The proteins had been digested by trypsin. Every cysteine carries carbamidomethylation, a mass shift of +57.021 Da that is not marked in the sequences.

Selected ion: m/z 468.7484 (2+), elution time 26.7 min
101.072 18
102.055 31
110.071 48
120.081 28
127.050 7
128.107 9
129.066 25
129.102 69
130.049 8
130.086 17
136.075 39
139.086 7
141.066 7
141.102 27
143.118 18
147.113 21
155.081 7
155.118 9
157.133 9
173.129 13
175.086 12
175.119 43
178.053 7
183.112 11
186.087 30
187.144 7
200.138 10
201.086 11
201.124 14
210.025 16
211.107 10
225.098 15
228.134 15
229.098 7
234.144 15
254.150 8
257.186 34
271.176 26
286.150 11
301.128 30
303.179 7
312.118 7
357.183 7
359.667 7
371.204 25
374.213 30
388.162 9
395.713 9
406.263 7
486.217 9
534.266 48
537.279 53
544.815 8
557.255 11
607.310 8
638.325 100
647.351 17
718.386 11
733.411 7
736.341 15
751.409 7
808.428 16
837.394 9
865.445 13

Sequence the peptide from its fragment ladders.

The precursor ion (m/z 468.7484, charge 2+) has a neutral mass of 935.482 Da.

y-ion ladder, read starting at the C-terminus, from H2O plus a proton (19.018):
y1 175.119: +156.101 = R
y2 303.179: +128.060 = Q
y3 374.213: +71.034 = A
y4 537.279: +163.066 = Y
y5 638.325: +101.046 = T
y6 751.409: +113.084 = L/I
y7 808.428: +57.019 = G
y8 865.445: +57.017 = G
Difference between MH+ and the last y ion: 71.04 = A

b series read N-terminus first; origin at a proton (1.007):
b(n) 129.066: +128.059 = perhaps Q, or A + G (order unknown)
b(n) 186.087: +57.021 = G

The matched peptide reads AGGLTYAQR and has a calculated mass of 935.482 Da. These steps cannot tell L from I.

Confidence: 99%
Explained peaks:
175.119,y1+
303.179,y2+
374.213,y3+
537.279,y4+
638.325,y5+
751.409,y6+
808.428,y7+
865.445,y8+
129.066,b2+
186.087,b3+
286.150,y2-NH3+
357.183,y3-NH3+
733.411,y6-H2O+
395.713,y7-H2O++
101.072,a2+
228.134,internal GGL
136.075,Imm-Y